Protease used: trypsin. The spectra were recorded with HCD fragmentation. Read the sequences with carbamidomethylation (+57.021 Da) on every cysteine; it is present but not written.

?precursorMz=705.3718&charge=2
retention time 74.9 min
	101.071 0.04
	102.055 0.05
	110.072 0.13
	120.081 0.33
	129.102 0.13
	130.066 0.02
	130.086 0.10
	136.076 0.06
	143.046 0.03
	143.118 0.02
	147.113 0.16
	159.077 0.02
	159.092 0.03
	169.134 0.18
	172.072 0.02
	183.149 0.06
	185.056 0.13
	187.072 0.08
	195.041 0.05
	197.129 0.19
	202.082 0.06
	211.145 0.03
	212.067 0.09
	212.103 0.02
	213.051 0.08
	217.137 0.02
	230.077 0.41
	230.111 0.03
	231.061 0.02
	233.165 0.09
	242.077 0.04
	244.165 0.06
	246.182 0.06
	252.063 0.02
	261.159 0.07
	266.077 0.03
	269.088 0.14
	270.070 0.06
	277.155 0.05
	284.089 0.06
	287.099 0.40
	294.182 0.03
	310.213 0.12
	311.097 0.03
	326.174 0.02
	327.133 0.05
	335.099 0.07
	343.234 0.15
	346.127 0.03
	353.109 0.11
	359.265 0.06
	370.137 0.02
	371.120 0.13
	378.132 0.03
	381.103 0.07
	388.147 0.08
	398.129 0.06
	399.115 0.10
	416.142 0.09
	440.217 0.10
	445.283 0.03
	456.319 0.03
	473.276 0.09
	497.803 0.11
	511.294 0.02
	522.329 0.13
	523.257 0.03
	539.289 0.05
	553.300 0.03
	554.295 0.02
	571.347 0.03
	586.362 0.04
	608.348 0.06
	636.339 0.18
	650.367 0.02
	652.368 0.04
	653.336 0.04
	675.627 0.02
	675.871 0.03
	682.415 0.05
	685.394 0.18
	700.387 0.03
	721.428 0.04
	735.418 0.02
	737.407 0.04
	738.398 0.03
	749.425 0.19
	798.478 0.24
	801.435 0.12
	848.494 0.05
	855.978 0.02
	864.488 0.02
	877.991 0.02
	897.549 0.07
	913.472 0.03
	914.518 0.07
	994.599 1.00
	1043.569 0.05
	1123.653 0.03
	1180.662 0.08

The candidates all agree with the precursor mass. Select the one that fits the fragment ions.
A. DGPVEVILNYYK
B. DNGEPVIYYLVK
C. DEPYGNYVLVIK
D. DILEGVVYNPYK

Best fit: B
How many b and y ions does each candidate match? 1 for A, 13 for B, 2 for C and 1 for D.

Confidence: 99%
Peak labels: 102.055: imm. E; 129.102: y1-H2O; 130.086: y1-NH3; 136.076: imm. Y; 147.113: y1; 159.077: int GE-CO; 169.134: int PV-CO; 172.072: int NG; 187.072: int GE; 197.129: int PV; 202.082: a2; 212.067: b2-H2O; 213.051: b2-NH3; 230.077: b2; 246.182: y2; 269.088: b3-H2O; 270.070: b3-NH3; 277.155: int IY; 287.099: b3; 310.213: int PVI; 326.174: int EPV; 327.133: int YY; 359.265: y3; 388.147: a4; 398.129: b4-H2O; 399.115: b4-NH3; 416.142: b4; 440.217: int IYY; 473.276: int PVIY; 497.803: y8++; 522.329: y4; 539.289: int VIYY; 553.300: int IYYL; 636.339: int PVIYY; 685.394: y5; 749.425: int PVIYYL; 798.478: y6; 897.549: y7; 994.599: y8; 1180.662: y10